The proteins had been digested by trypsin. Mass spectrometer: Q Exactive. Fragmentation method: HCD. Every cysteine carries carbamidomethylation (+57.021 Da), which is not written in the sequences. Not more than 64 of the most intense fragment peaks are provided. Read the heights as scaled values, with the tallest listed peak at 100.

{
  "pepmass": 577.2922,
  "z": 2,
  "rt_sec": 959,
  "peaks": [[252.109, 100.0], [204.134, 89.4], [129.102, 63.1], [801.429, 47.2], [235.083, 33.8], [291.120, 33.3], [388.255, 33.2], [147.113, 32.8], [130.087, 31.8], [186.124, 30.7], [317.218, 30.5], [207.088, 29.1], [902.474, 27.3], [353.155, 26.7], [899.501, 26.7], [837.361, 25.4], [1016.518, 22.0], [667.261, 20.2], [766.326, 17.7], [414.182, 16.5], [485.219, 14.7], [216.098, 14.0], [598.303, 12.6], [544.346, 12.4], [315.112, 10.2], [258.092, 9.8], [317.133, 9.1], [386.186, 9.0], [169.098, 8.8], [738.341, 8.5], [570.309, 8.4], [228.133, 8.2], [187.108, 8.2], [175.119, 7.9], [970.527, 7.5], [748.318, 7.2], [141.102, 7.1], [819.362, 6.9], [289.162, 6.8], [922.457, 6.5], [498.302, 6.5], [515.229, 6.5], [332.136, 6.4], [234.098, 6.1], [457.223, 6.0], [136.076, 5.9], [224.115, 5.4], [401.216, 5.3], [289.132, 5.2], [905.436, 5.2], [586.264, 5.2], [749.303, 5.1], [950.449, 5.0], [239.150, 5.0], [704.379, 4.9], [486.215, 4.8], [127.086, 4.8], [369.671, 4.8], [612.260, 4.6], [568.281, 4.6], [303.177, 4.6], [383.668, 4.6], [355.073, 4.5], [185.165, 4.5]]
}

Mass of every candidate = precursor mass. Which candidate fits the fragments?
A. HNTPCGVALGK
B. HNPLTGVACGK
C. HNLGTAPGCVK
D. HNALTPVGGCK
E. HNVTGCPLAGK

A fits best. Matched b and y ions by option: 17 for A, 6 for B, 4 for C, 4 for D and 9 for E.

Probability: 99%
What each peak is:
129.102 → y1-H2O
130.087 → y1-NH3
147.113 → y1
186.124 → y2-H2O
187.108 → y2-NH3
204.134 → y2
216.098 → internal NT
224.115 → a2
228.133 → internal GVA
234.098 → b2-H2O
235.083 → b2-NH3
252.109 → b2
258.092 → internal PC
315.112 → internal PCG
317.218 → y3
353.155 → b3
383.668 → b7 2+
388.255 → y4
401.216 → y8 2+
414.182 → internal PCGV
485.219 → internal PCGVA
544.346 → y6
598.303 → internal PCGVAL
667.261 → b6
704.379 → y7
748.318 → b7-H2O
749.303 → b7-NH3
766.326 → b7
801.429 → y8
819.362 → b8-H2O
837.361 → b8
902.474 → y9
922.457 → a9
950.449 → b9
1016.518 → y10